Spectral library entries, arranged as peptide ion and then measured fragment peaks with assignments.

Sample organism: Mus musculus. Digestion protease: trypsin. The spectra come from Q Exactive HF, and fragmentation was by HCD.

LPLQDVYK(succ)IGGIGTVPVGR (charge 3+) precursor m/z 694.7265
m=101.071;h=10 Imm-Q
m=102.055;h=7
m=103.055;h=7
m=110.072;h=33
m=119.050;h=4
m=120.081;h=100
m=129.102;h=71
m=136.076;h=56 Imm-Y
m=141.066;h=4
m=143.118;h=10
m=158.092;h=7 y1-NH3
m=167.082;h=6
m=169.134;h=5
m=171.113;h=7
m=173.128;h=4
m=175.119;h=13 y1
m=183.113;h=7
m=183.149;h=11 a2
m=184.097;h=61
m=197.129;h=8
m=200.139;h=7
m=209.091;h=4
m=211.144;h=7 b2
m=212.103;h=10
m=214.634;h=6 y4^2
m=215.138;h=11
m=216.134;h=7
m=223.155;h=12
m=226.119;h=11
m=226.155;h=9
m=228.135;h=9 int(IGG)
m=232.141;h=20 y2
m=240.134;h=5
m=244.165;h=4
m=251.151;h=18
m=265.118;h=7
m=283.144;h=10
m=286.166;h=6
m=293.112;h=10
m=339.204;h=9 int(PLQ)
m=361.184;h=6
m=364.234;h=11
m=411.235;h=9 y4-NH3
m=428.262;h=50 y4
m=454.230;h=10 int(PLQD)
m=474.268;h=6
m=527.332;h=9 y5
m=529.279;h=7 b8^2
m=553.305;h=7
m=567.320;h=5 b5
m=571.320;h=41
m=628.380;h=13 y6
m=629.393;h=4
m=666.386;h=9 b6
m=667.393;h=10 y7-H2O
m=685.400;h=62 y7
m=716.365;h=6 int(PLQDVY)
m=829.447;h=9 b7
m=846.472;h=26
m=855.508;h=9 y9
m=894.514;h=6 y10-H2O
m=912.528;h=24 y10
m=1025.615;h=5 y11
m=1057.558;h=9 b8
P(correct): 99%

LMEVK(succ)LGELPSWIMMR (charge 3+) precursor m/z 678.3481
m=102.055;h=11 Imm-E
m=104.054;h=7 Imm-M
m=107.967;h=19
m=120.081;h=14
m=121.064;h=6
m=124.570;h=6
m=129.102;h=6
m=130.065;h=10
m=130.291;h=5
m=133.086;h=21
m=157.097;h=18 int(PS-CO)
m=159.078;h=7
m=159.091;h=37 Imm-W
m=169.133;h=24
m=170.045;h=7
m=175.119;h=31 y1
m=184.097;h=39
m=185.092;h=22 int(PS)
m=187.071;h=13 int(GE)
m=192.705;h=5
m=201.124;h=12
m=216.694;h=59
m=216.720;h=10
m=217.137;h=27 a2
m=245.131;h=21 b2
m=262.784;h=5
m=291.630;h=5
m=300.155;h=12 int(LGE)
m=304.701;h=11
m=306.160;h=7 y2
m=314.207;h=8 int(K(succ)L-CO)
m=328.187;h=11 int(VK(succ))
m=342.203;h=7 int(K(succ)L)
m=353.162;h=7 int(PSW-H2O)
m=371.170;h=8 int(PSW)
m=374.175;h=15 b3
m=437.201;h=32 y3
m=439.217;h=16 int(EVK(succ)-H2O)
m=457.225;h=10 int(EVK(succ))
m=460.726;h=27 y7^2
m=473.242;h=9 b4
m=484.252;h=7 int(LPSW)
m=550.283;h=20 y4
m=552.297;h=9
m=670.511;h=6
m=683.339;h=7 b5-H2O
m=701.351;h=11 b5
m=736.357;h=30 y5
m=740.394;h=7
m=823.394;h=46 y6
m=902.431;h=6 y7-H2O
m=920.245;h=6
m=920.448;h=100 y7
m=1000.491;h=8 b8
m=1033.516;h=6 y8
m=1166.366;h=6
m=1219.615;h=6
P(correct): 99%

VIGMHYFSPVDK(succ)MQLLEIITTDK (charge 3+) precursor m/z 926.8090
m=101.071;h=9 Imm-Q
m=104.053;h=15 Imm-M
m=110.072;h=12 Imm-H
m=120.081;h=11 Imm-F
m=129.102;h=15 y1-H2O
m=130.087;h=6 y1-NH3
m=136.076;h=10 Imm-Y
m=147.113;h=12 y1
m=169.134;h=8 int(PV-CO)
m=173.128;h=6
m=184.097;h=100
m=185.165;h=18 a2
m=197.129;h=8 int(PV)
m=199.181;h=6 int(LL-CO)
m=201.124;h=14
m=213.160;h=7 b2
m=214.155;h=7 int(QL-CO)
m=215.138;h=8 int(IT)
m=227.175;h=7 int(LL)
m=242.150;h=6 int(QL)
m=243.134;h=14 int(LE)
m=244.131;h=5 y2-H2O
m=260.106;h=14 int(MQ)
m=262.140;h=20 y2
m=283.144;h=5
m=284.161;h=7 int(SPV)
m=300.192;h=15
m=312.156;h=8 int(PVD)
m=326.133;h=8
m=338.208;h=5 int(LLE-H2O)
m=344.145;h=20 int(DK(succ))
m=355.234;h=5 int(QLL)
m=356.218;h=20 int(LLE)
m=363.187;h=28 y3
m=373.188;h=6 int(MQL)
m=464.236;h=62 y4
m=467.256;h=5
m=469.305;h=8 int(LLEI)
m=488.215;h=5 int(K(succ)MQ)
m=538.281;h=10 b5
m=540.264;h=7 int(PVDK(succ))
m=577.319;h=29 y5
m=673.345;h=4 a6
m=688.321;h=5
m=690.405;h=20 y6
m=701.342;h=14 b6
m=723.289;h=5
m=728.852;h=5 b12-H2O^2
m=737.856;h=13 b12^2
m=801.436;h=5 y7-H2O
m=819.447;h=30 y7
m=848.411;h=15 b7
m=917.433;h=12 b8-H2O
m=932.531;h=39 y8
m=935.444;h=21 b8
m=1045.616;h=24 y9
m=1131.569;h=9 b10
m=1156.653;h=8 y10-NH3
m=1173.672;h=15 y10
m=1242.694;h=13
m=1246.592;h=12 b11
m=1263.617;h=24
m=1304.718;h=7 y11
m=1474.711;h=6 b12
P(correct): 99%